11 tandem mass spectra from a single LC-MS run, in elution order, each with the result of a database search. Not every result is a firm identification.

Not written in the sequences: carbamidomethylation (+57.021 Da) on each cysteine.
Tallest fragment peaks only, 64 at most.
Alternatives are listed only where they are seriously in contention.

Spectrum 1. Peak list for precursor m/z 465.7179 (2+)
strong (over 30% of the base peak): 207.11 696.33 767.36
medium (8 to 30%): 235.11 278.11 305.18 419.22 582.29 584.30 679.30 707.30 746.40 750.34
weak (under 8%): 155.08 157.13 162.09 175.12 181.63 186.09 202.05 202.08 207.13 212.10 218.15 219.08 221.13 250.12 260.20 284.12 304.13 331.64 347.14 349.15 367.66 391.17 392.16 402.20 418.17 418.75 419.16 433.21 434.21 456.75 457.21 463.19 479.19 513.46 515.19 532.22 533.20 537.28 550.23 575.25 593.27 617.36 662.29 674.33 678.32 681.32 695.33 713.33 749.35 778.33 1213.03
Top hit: YANYNSAK
Assignment confidence: secure, 99%
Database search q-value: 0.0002 | Observed mass: 929.421 Da
Marked peaks:
186.09: internal AN
202.08: internal NS
207.11: a2
218.15: y2
235.11: b2
250.12: internal NY-CO
278.11: internal NY
305.18: y3
349.15: b3
392.16: internal NYN
402.20: y4-NH3
419.22: y4
479.19: internal NYNS
582.29: y5
678.32: y6-H2O
679.30: y6-NH3
696.33: y6
749.35: y7-H2O
750.34: y7-NH3
767.36: y7

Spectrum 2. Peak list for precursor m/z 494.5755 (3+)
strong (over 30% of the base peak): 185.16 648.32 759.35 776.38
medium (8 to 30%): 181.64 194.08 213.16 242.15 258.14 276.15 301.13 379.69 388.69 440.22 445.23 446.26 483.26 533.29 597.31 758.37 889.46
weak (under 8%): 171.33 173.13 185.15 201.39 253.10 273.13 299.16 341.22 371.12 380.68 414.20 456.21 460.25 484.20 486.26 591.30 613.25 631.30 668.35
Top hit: YHDTPSLAHDVAR
Assignment confidence: favoured, 80%
Observed mass: 1480.705 Da
Marked peaks:
273.13: a2
299.16: y5²⁺
301.13: b2
440.22: y12³⁺
460.25: y4
483.26: y9²⁺
591.30: y11²⁺
597.31: y5
668.35: y6

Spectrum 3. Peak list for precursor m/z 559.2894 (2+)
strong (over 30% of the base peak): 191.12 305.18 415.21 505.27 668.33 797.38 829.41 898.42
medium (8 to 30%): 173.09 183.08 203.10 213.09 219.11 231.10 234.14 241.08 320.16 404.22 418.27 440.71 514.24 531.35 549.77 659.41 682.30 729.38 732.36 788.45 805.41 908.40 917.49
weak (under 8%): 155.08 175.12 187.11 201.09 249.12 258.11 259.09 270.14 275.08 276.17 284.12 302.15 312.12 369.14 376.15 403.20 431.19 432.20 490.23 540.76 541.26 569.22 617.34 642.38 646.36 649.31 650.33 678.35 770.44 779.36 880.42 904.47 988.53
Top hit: EAEEQLIASK
Assignment confidence: secure, 99%
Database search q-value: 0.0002 | Observed mass: 1116.564 Da
Marked peaks:
173.09: a2
183.08: b2-H2O
201.09: b2
234.14: y2
305.18: y3
312.12: b3-H2O
418.27: y4
531.35: y5
569.22: b5-H2O
642.38: y6-NH3
659.41: y6
682.30: b6-H2O
770.44: y7-H2O
788.45: y7
917.49: y8
988.53: y9

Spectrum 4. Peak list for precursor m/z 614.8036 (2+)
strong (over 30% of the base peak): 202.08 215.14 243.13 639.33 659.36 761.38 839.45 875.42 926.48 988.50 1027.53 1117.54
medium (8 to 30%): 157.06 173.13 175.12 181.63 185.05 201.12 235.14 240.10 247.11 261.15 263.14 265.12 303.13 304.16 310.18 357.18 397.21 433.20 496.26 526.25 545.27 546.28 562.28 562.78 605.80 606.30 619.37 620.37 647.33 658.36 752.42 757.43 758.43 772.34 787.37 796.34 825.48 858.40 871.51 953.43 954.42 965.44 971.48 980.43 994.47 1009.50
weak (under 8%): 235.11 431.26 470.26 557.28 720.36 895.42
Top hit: SNTSSILESYK
Assignment confidence: secure, 99%
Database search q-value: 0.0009 | Observed mass: 1227.593 Da
Marked peaks:
185.05: b2-NH3
202.08: b2
303.13: b3
310.18: y2
397.21: y3
526.25: y4
562.28: y10-H2O²⁺
562.78: y10-NH3²⁺
605.80: prec-H2O²⁺
606.30: prec-NH3²⁺
639.33: y5
752.42: y6
839.45: y7
926.48: y8
1027.53: y9

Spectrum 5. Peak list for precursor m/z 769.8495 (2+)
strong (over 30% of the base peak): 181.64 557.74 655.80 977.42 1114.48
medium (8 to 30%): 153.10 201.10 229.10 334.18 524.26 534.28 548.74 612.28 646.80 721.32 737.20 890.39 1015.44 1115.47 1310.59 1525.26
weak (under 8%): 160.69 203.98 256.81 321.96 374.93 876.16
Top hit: PMPVHSHNDYWR
Assignment confidence: secure, 99%
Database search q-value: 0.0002 | Observed mass: 1537.684 Da
Marked peaks:
201.10: a2
229.10: b2
334.18: internal PVH
524.26: y3
548.74: y8-H2O²⁺
557.74: y8²⁺
646.80: y10-H2O²⁺
655.80: y10²⁺
721.32: y11²⁺
890.39: y6
977.42: y7
1015.44: b9
1114.48: y8
1310.59: y10

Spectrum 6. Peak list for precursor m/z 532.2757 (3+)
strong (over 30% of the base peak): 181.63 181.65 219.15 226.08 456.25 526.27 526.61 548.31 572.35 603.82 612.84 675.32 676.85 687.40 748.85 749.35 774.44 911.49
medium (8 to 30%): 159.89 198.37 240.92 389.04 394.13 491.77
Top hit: QNGAEIAHSLENIAK
Assignment confidence: secure, 99%
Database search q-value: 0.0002 | Observed mass: 1593.805 Da
Marked peaks:
226.08: b2-NH3
456.25: y8²⁺
491.77: y9²⁺
526.27: prec-H2O³⁺
526.61: prec-NH3³⁺
548.31: y10²⁺
603.82: y11-H2O²⁺
612.84: y11²⁺
676.85: y13²⁺
687.40: y6
774.44: y7
911.49: y8

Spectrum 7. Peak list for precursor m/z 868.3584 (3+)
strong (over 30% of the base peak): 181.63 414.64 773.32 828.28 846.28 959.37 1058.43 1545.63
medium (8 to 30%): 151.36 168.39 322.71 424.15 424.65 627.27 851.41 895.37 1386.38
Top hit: HM(ox)DCANTLVPSGGDYDNLSDDYK
Assignment confidence: uncertain, 60%
Observed mass: 2602.053 Da
Marked peaks:
414.64: b7-H2O²⁺
773.32: y14²⁺
828.28: b7-H2O
846.28: b7
895.37: b8-CH4SO
959.37: b8
1058.43: b9
1545.63: y14

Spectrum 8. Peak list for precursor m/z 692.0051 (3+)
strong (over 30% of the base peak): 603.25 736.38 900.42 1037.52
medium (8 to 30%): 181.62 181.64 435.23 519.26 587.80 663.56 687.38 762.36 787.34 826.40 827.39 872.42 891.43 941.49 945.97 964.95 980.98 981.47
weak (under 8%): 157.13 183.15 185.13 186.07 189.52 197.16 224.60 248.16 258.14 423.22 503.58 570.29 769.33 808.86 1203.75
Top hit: RMEADPSLHPLFEQFEK
Assignment confidence: probable, 90%
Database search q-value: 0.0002 | Observed mass: 2072.993 Da
Marked peaks:
258.14: y2-H2O
423.22: y3
435.23: internal PSLH
587.80: y9²⁺
603.25: b5
736.38: y12²⁺
769.33: b7-H2O
787.34: b7
826.40: b14²⁺
827.39: y6
872.42: a8
891.43: b15-NH3²⁺
900.42: b8
1037.52: y8

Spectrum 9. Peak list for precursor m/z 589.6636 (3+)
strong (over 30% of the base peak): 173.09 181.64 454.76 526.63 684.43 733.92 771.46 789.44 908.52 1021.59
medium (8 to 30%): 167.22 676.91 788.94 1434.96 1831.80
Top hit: TAQNFAIIHSPIDVLK
Assignment confidence: probable, 90%
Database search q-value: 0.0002 | Observed mass: 1765.969 Da
Marked peaks:
173.09: b2
454.76: y8²⁺
676.91: y12²⁺
684.43: y6
733.92: y13²⁺
771.46: y7
788.94: y14-H2O²⁺
789.44: y14-NH3²⁺
908.52: y8
1021.59: y9

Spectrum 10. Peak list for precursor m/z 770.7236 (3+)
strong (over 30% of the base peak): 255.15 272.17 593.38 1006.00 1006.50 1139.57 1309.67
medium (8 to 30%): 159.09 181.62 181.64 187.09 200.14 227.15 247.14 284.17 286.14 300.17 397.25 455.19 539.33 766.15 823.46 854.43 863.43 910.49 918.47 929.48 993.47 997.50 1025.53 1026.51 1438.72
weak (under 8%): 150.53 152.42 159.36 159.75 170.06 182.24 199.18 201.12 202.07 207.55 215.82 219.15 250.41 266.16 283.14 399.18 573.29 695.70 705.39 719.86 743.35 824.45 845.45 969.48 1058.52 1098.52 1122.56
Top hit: WIGDLSSIEGLNDSTEPVLHK
Assignment confidence: secure, 99%
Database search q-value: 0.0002 | Observed mass: 2309.149 Da
Marked peaks:
159.09: Imm-W
201.12: internal LS
266.16: y2-H2O
272.17: a2
284.17: y2
286.14: internal IGD
300.17: b2
397.25: y3
593.38: y5
705.39: y6-NH3
719.86: y13²⁺
823.46: y7
854.43: b8-H2O
863.43: y16²⁺
910.49: y8
997.50: y19-NH3²⁺
1006.00: y19²⁺
1006.50: y19²⁺+i
1025.53: y9
1058.52: b10
1139.57: y10
1309.67: y12
1438.72: y13

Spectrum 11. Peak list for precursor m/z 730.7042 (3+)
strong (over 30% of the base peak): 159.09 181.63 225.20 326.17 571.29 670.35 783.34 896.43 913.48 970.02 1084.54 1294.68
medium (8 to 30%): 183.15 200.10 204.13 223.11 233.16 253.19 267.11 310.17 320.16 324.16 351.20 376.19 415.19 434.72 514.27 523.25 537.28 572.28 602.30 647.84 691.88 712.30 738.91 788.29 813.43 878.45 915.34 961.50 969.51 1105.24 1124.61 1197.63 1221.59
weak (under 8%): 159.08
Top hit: CVVHTN(deam)ALPIDWLVGYFGK
Assignment confidence: probable, 95%
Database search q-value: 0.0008 | Observed mass: 2189.091 Da
Marked peaks:
159.09: Imm-W
204.13: y2
326.17: internal PID
351.20: y3
514.27: y4
571.29: y5
602.30: b11-H2O²⁺
647.84: y11²⁺
670.35: y6
712.30: b6
783.34: b7
896.43: b8
969.51: y8
1084.54: y9
1197.63: y10
1221.59: b11
1294.68: y11

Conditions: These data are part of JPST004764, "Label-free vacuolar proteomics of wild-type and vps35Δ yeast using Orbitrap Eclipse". Sample origin: Saccharomyces cerevisiae. The sample: strain: BY4741; material: isolated vacuoles; genotype: vps35 deletion; time: stationary phase. The digesting enzyme was trypsin. Instrument: Orbitrap Eclipse, HCD.